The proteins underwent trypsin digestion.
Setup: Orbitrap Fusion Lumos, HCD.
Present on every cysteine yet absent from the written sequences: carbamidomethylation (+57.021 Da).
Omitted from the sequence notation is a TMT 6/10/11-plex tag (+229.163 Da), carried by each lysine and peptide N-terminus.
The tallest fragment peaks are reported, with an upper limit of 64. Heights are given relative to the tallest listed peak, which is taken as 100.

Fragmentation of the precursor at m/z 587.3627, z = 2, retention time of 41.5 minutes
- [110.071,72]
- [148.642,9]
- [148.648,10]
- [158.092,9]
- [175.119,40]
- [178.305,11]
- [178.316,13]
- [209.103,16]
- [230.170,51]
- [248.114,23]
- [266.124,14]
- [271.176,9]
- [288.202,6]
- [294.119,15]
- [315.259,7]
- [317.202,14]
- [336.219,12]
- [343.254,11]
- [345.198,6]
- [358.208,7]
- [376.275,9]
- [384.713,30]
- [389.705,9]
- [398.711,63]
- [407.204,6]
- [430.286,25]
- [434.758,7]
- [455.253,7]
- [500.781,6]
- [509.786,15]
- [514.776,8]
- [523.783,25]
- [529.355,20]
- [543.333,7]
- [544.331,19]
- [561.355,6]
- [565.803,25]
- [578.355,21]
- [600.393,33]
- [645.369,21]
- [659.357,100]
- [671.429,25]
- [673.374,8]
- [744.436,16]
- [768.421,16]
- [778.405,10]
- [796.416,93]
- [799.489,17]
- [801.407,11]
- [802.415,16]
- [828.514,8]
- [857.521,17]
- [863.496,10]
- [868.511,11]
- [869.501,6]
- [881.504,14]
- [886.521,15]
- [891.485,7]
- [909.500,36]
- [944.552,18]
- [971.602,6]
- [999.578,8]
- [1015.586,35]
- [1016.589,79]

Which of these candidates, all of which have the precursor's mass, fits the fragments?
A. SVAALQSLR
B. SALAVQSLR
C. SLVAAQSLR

Best fit: C
The counts of b and y ions that match are 7 for A, 7 for B and 12 for C.

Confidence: 0.99
Interpreted peaks:
175.119	y1
288.202	y2
645.369	y6
744.436	y7
857.521	y8
317.202	b1
430.286	b2
529.355	b3
600.393	b4
671.429	b5
799.489	b6
886.521	b7
158.092	y1-NH3
271.176	y2-NH3
358.208	y3-NH3
868.511	b7-H2O
869.501	b7-NH3
578.355	prec-H2O++
230.170	intact tag